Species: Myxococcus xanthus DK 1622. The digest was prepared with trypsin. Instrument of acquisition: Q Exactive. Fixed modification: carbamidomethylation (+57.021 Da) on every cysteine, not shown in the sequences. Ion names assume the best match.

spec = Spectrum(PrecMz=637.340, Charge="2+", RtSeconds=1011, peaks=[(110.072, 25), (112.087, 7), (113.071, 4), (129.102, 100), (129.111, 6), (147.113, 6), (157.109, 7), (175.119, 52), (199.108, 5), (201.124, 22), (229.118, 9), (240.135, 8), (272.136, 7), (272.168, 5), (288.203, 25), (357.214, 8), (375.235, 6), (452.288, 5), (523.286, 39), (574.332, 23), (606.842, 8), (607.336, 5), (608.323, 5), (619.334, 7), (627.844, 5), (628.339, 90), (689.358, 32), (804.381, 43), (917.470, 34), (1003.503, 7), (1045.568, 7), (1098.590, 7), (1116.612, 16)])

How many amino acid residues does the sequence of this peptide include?
Residue count: 11.

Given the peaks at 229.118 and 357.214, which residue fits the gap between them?
gap=128.096; residue=lysine (K); residue mass=128.095

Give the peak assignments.
y1 = 175.119 | y2 = 288.203 | y5 = 574.332 | y6 = 689.358 | y7 = 804.381 | y8 = 917.470 | y9 = 1045.568 | y9^2 = 523.286 | b2 = 229.118 | b3 = 357.214 | y1-H2O = 157.109 | b4-H2O = 452.288 | a2 = 201.124 | parent-H2O^2 = 628.339 | immonium R-NH3 = 112.087

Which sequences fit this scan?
{"VEKLDDGQTIR": "99%"}

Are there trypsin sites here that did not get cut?
1 (after K3).

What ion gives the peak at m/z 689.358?
Ion y6 is the peak at m/z 689.358: the last 6 residues (DGQTIR), charge 1+.

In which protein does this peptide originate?
cytochrome-c oxidase (coxB, Q1CZF2), residues 272 to 282.